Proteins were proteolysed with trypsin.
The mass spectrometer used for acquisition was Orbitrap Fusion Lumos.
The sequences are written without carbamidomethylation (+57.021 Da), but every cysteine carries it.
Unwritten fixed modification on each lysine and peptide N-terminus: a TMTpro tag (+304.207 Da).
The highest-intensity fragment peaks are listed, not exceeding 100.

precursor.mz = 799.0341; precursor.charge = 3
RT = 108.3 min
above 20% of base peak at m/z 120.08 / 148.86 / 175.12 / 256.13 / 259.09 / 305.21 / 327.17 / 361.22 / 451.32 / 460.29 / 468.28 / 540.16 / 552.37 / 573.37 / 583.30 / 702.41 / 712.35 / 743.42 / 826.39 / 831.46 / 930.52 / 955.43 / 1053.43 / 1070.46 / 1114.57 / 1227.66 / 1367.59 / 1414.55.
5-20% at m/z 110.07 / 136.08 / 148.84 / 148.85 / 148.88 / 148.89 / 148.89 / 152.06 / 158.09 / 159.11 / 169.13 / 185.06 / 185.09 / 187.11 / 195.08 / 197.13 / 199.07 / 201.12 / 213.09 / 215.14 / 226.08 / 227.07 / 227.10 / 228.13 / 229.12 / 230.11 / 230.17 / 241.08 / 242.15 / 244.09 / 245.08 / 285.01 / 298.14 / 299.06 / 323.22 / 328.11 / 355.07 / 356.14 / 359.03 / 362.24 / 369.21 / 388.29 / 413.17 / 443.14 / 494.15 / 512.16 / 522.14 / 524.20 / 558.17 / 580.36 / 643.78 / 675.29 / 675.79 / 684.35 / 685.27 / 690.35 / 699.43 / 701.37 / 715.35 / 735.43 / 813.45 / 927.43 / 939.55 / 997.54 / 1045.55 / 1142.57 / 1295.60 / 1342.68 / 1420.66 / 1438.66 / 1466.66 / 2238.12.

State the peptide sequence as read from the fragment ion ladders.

Taking the precursor at m/z 799.0341 with its charge of 3+, we get a neutral mass of 2394.080 Da.

The y ions, taken from the C-terminus, build up from water plus a proton (19.018):
y1 175.12: +156.10 = R
y3 361.22: +186.10 = a gap (could be S + V, in either order)
y4 460.29: +99.07 = V
y5 573.37: +113.08 = L/I
y6 702.41: +129.04 = E
y7 831.46: +129.05 = E
y8 930.52: +99.06 = V
y9 1045.55: +115.03 = D
Last y -> MH+ (whole peptide): 1349.54 = a gap, left open

The b ladder begins at 1.007 (a proton) and is read from the N-terminus:
b1 468.28: +467.27 = Y with the terminal +304.21
b2 583.30: +115.02 = D
b3 712.35: +129.05 = E
b4 826.39: +114.04 = N
b5 955.43: +129.04 = E
b6 1070.46: +115.03 = D

From b 1070.46, y 1045.55 and the neutral mass: 280.09 = a gap, left open

Partial sequence: YDENED[280.09 Da]DVEELV[186.10 Da]R. Leu and Ile weigh the same, so both are written L.

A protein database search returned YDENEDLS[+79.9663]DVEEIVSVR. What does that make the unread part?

The gap of 280.09 is LS[+79.9663], calculated 280.082.
The gap of 186.10 is SV, calculated 186.100.
Whole peptide: calculated 2394.080 Da, measured 2394.080.

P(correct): 0.99
Fragment matches: 175.12 y1, 361.22 y3, 460.29 y4, 573.37 y5, 702.41 y6, 831.46 y7, 930.52 y8, 1045.55 y9, 468.28 b1, 583.30 b2, 712.35 b3, 826.39 b4, 955.43 b5, 1070.46 b6, 158.09 y1-17, 813.45 y7-18, 1114.57 y10-98, 1227.66 y11-98, 1342.68 y12-98, 1053.43 b6-17, 1367.59 b9-98, 1466.66 b10-98, 684.35 a3, 927.43 a5, 159.11 int. VS-28, 187.11 int. VS, 201.12 int. DL-28, 226.08 int. EN-18, 227.07 int. DE-18, 229.12 int. DL, 241.08 int. EE-18, 244.09 int. EN, 245.08 int. DE, 259.09 int. EE, 136.08 Y immonium, 305.21 cleaved tag